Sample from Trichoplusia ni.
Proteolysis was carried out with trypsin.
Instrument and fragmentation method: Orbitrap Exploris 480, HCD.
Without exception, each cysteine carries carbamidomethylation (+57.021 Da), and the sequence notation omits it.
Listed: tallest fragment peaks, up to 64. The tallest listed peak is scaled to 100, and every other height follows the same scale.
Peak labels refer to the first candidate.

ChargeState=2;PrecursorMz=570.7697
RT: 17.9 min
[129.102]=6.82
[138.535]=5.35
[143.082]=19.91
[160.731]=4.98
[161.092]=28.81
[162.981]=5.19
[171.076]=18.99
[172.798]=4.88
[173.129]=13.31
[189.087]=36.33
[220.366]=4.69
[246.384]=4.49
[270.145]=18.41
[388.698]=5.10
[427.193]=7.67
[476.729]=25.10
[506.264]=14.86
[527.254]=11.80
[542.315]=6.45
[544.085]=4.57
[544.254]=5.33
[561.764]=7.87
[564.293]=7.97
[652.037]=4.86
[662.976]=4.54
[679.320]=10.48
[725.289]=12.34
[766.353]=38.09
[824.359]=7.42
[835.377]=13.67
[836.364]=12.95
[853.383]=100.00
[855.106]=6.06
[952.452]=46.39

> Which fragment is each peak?
  129.102 y1-H2O
  161.092 a2
  171.076 b2-H2O
  189.087 b2
  270.145 b3-H2O
  427.193 y7 2+
  476.729 y8 2+
  527.254 y9 2+
  561.764 precursor-H2O 2+
  564.293 y4
  679.320 y5
  766.353 y6
  835.377 y7-H2O
  836.364 y7-NH3
  853.383 y7
  952.452 y8

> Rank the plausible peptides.
STVSSDRTCK, near certain